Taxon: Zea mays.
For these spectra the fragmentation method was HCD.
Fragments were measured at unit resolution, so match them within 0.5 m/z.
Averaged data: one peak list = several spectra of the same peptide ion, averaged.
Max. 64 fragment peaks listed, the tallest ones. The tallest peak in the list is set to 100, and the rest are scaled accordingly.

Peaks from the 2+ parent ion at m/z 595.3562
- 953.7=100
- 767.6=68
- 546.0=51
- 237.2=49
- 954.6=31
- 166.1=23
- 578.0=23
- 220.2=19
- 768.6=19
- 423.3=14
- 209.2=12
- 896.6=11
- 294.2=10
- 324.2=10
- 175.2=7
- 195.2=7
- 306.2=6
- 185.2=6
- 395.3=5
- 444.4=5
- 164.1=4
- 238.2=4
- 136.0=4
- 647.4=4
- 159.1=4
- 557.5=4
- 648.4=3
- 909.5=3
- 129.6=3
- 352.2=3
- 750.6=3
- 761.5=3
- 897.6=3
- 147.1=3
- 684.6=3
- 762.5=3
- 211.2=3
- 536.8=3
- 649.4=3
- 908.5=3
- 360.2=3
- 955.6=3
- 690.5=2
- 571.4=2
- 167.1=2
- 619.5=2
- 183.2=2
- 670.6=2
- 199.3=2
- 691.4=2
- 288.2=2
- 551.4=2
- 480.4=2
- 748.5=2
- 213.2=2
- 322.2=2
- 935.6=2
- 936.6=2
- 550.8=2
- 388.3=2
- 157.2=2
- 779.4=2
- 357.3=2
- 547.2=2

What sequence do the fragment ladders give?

The precursor m/z of 595.3562 at charge 2+ translates to a neutral mass of 1188.698 Da.

y ladder, read from the C-terminal end, beginning with water plus a proton (19.018):
y1 175.2: +156.2 = R
y2 288.2: +113.0 = L/I
y(n) 444.4: +156.2 = a gap that may be R, or G + V (this step gives no order)
y(n) 557.5: +113.1 = L/I
y(n) 670.6: +113.1 = L/I
y(n) 767.6: +97.0 = P
y(n) 896.6: +129.0 = E
y(n) 953.7: +57.1 = G
What remains between the final y ion and the whole peptide (MH+)? 236.0 = a gap that may be H + V (this step gives no order)

b series, read from the N-terminus, beginning at a proton (1.007):
b2 237.2: +236.2 = a gap that may be H + V (this step gives no order)
b3 294.2: +57.0 = G
b4 423.3: +129.1 = E

Sequence with mass gaps: {236.2}GEPLL{156.2}LR. L = Leu or Ile.

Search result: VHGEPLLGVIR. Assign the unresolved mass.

VH accounts for the 236.2 gap (calc. 236.127).
GV accounts for the 156.2 gap (calc. 156.090).
The whole peptide comes to 1188.698 Da, against 1188.698 measured.

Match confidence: confident
Identified fragments: {"y1-H2O": 157.2, "y1": 175.2, "a2": 209.2, "b2-NH3": 220.2, "b2": 237.2, "y2": 288.2, "b3": 294.2, "a4": 395.3, "b4": 423.3, "y4": 444.4, "y10(2+)": 546.0, "y5": 557.5, "y6": 670.6, "y7-NH3": 750.6, "y7": 767.6, "y7+i": 768.6, "y8": 896.6, "y8+i": 897.6, "y9-H2O": 935.6, "y9": 953.7, "y9+i": 954.6}